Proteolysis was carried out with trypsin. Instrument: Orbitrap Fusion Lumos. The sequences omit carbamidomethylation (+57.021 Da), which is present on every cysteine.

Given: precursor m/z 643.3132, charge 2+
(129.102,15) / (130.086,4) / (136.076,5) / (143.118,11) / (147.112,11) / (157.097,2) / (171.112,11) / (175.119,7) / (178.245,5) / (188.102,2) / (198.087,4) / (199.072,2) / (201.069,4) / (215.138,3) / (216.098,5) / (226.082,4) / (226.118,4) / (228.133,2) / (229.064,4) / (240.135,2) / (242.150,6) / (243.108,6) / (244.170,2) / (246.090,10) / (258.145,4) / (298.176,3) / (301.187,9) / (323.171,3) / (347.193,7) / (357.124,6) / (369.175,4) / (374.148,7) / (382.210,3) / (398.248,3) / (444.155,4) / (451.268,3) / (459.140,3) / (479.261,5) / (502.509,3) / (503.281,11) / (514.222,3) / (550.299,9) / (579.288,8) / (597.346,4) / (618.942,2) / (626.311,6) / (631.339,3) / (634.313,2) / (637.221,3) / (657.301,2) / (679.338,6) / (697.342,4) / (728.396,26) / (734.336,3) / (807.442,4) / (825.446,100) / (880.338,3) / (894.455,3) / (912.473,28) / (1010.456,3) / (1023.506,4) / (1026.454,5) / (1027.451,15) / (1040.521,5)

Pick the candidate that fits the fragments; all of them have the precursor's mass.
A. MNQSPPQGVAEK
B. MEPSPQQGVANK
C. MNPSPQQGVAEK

Best fit: A

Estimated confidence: 99%
Peak labels: 129.102: y1-H2O+ | 130.086: y1-NH3+ | 143.118: VA-CO internal | 147.112: y1+ | 157.097: GV internal | 171.112: VA internal | 188.102: QS-CO internal | 198.087: QS-H2O internal | 216.098: QS internal | 226.118: PQ internal | 228.133: GVA internal | 229.064: b2-NH3+ | 243.108: NQ internal | 246.090: b2+ | 258.145: y2-H2O+ | 323.171: PPQ internal | 347.193: y3+ | 357.124: b3-NH3+ | 374.148: b3+ | 382.210: PQGV internal | 444.155: b4-NH3+ | 479.261: PPQGV internal | 503.281: y5+ | 550.299: PPQGVA internal | 631.339: y6+ | 634.313: prec-H2O++ | 728.396: y7+ | 807.442: y8-H2O+ | 825.446: y8+ | 894.455: y9-H2O+ | 912.473: y9+ | 1010.456: b10+ | 1023.506: y10-NH3+ | 1040.521: y10+